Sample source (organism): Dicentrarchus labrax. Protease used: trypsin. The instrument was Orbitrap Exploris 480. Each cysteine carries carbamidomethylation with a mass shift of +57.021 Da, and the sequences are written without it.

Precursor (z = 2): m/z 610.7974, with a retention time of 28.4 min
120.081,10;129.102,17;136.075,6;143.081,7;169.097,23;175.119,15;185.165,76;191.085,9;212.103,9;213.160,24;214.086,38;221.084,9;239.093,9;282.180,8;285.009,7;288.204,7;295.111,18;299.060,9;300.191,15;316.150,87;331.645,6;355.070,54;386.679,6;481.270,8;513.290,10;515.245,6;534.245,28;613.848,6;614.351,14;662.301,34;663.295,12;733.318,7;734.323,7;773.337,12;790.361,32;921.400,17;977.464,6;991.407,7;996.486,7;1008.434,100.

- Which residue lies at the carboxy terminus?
  That is arginine (R).

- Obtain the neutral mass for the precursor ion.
  M = (m/z − 1.00728) × 2 = 1219.580 Da.

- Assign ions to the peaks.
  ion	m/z
y1 +R	175.119
y5	534.245
y6 +Q	662.301
y7 +Q	790.361
y8 +M	921.400
y9 +S	1008.434
b2 +VI	213.160
b3 +S	300.191
y7-NH3	773.337
y9-NH3	991.407
b3-H2O	282.180
a2	185.165

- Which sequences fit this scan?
  VISMQQGGNMR, 0.99

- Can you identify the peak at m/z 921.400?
  You are looking at y8 at m/z 921.400, which corresponds to the last 8 residues (MQQGGNMR), charge 1+.